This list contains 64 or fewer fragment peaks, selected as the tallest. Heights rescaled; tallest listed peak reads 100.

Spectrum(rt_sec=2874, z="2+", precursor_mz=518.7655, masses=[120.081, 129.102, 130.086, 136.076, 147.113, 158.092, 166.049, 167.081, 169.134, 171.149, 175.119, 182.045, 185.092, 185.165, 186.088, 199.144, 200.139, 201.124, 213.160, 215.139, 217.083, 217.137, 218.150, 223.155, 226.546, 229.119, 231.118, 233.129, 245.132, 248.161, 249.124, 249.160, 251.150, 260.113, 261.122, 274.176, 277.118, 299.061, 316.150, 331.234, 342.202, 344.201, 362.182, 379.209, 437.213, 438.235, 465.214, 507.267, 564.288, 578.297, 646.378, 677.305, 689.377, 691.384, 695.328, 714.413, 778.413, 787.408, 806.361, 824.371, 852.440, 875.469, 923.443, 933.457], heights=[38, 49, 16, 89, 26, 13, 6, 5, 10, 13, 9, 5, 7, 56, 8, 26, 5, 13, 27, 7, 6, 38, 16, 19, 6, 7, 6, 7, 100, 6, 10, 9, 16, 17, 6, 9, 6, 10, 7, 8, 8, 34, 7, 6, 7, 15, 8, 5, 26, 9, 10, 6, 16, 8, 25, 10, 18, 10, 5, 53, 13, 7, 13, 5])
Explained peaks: 379.209 y_3; 507.267 y_5; 564.288 y_6; 695.328 y_7; 824.371 y_8; 923.443 y_9; 213.160 b_2; 342.202 b_3; 362.182 y_3-NH3; 806.361 y_8-H2O; 185.165 a_2; 186.088 internal-GGA; 120.081 Imm-F
Peptide: IVEMGGAGRF (0.99)
Modified residues: none
Formula: C45H73N13O13S
Theoretical neutral mass: 1035.5172 Da
Matched intensity: 26%
Backbone bonds with an ion: 6 of 9
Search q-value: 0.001
Neutral mass: 1035.516 Da
Cleavage: one end was not made by the enzyme
Order not fixed by the main ion series: G6-A7, G8-F10

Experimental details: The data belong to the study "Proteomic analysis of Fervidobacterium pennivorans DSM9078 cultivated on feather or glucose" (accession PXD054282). Source species: Fervidobacterium pennivorans DSM 9078. Experimental condition: strain: DSM 9078; genome: CP003260. Peptides were generated by digestion with trypsin. The instrument in this experiment was Orbitrap Exploris 480.